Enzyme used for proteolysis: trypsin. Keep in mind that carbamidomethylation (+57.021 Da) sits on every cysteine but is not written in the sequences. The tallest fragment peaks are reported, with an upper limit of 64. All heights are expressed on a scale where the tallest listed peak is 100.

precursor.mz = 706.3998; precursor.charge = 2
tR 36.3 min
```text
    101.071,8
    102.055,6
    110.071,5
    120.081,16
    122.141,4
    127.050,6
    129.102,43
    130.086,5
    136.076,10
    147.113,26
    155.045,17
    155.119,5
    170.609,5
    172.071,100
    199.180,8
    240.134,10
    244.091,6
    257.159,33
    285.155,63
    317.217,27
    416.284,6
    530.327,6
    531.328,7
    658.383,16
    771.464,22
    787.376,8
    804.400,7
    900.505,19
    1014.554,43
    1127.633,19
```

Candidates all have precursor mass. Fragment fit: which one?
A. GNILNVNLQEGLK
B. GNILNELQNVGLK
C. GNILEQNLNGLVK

Choice B, GNILNELQNVGLK. The b and y ions that match come to 7 for A, 11 for B and 7 for C.

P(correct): 99%
Peak assignments: 147.113 = y1 | 317.217 = y3 | 416.284 = y4 | 530.327 = y5 | 658.383 = y6 | 771.464 = y7 | 900.505 = y8 | 1014.554 = y9 | 1127.633 = y10 | 172.071 = b2 | 285.155 = b3 | 129.102 = y1-H2O | 130.086 = y1-NH3 | 155.045 = b2-NH3 | 257.159 = a3 | 244.091 = int(NE) | 101.071 = Q immonium | 102.055 = E immonium